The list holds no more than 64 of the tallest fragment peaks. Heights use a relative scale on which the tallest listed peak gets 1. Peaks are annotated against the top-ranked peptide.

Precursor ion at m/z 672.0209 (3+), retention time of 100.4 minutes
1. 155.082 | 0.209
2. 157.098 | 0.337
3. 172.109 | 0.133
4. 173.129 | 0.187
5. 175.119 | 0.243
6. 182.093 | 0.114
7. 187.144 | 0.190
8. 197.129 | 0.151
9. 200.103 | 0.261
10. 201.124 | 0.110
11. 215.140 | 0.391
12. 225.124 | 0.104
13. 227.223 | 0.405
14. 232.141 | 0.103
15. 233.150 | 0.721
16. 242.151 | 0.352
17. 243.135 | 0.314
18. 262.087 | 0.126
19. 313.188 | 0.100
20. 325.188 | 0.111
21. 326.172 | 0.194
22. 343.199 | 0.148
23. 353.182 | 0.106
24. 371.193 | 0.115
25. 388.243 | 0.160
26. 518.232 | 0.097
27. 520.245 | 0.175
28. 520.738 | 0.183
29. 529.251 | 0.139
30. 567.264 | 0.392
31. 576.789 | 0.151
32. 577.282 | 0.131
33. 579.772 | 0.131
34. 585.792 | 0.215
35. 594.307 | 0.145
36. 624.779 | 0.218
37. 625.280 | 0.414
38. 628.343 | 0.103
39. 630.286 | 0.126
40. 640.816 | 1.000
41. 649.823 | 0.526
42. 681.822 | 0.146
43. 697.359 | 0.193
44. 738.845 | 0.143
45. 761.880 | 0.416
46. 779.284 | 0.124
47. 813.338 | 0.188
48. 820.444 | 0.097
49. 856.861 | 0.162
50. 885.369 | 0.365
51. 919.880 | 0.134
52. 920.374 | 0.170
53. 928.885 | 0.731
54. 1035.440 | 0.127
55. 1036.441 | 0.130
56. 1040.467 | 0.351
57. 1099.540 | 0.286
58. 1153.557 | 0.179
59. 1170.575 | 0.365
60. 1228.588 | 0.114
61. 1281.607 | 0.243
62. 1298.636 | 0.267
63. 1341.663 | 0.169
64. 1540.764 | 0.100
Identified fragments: y2 = 233.150; b2 = 200.103; b3 = 313.188; b9²⁺ = 529.251; b10 = 1170.575; b10²⁺ = 585.792; b11 = 1298.636; b11²⁺ = 649.823; b13 = 1540.764; y2-H2O = 215.140; y3-H2O = 343.199; b2-H2O = 182.093; b9-NH3 = 1040.467; b9-H2O²⁺ = 520.245; b9-NH3²⁺ = 520.738; b10-NH3 = 1153.557; b10-H2O²⁺ = 576.789; b10-NH3²⁺ = 577.282; b11-NH3 = 1281.607; b11-H2O²⁺ = 640.816; b12-H2O²⁺ = 697.359; b13-H2O²⁺ = 761.880; a2 = 172.109; int. LE-H2O = 225.124; int. LQ = 242.151; int. LE = 243.135; int. ELQ-H2O = 353.182; int. ELQ = 371.193
Match: QALESERNELQIELQTL
Probability: 90%
PTMs: none
Formula: C85H144N24O32
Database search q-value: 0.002
Taxon: Danio rerio
Precursor neutral mass: 2013.041 Da
Stretches of unproven order: Q1-A2, E4-E9, I12-E13, L14-Q15, T16-L17

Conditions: Material from Danio rerio was analysed. Cleavage enzyme: trypsin. Tandem mass spectra were obtained by HCD.